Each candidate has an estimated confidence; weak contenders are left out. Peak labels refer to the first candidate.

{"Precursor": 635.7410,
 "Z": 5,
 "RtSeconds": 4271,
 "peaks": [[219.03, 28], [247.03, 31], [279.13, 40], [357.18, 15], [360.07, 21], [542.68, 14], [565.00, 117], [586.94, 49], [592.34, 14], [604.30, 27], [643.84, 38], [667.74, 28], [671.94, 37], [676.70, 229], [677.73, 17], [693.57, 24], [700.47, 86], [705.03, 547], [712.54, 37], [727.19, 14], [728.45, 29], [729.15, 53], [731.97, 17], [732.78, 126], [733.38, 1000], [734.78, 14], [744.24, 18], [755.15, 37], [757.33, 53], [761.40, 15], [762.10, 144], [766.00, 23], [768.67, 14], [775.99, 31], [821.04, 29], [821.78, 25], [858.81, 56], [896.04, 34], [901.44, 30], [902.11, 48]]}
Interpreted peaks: 565.00 (y14+++), 732.78 (y18+++), 247.03 (b2 +DM), 360.07 (b3 +L), 676.70 (b17+++), 219.03 (a2)
Matches: {"DMLILQHKFEVETKEGKRQTRTC[Carbamidomethyl]TLL": "very likely, 90%"}
Chemical formula: C137H232N40O42S2; Calculated monoisotopic mass: 3173.6689 Da; Precursor error: -0.1 ppm; Share of listed intensity explained: 17%; Cleavages seen: 5 of 25; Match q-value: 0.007; Species: Schizosaccharomyces pombe; Order taken from the database: D1-M2, I4-K8, F9-E12, T13-K17, R18-L26

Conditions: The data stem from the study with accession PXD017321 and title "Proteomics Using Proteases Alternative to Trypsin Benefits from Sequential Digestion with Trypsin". organism=Schizosaccharomyces pombe OY26. Conditions of this sample: strain: oy26; material: whole cell lysate; extract: in-gel digest with AspN. The digestion used Asp-N. Fragmentation by CID; spectra measured on LTQ Orbitrap Elite. Fragment masses are of low resolution, good to about 0.5 m/z.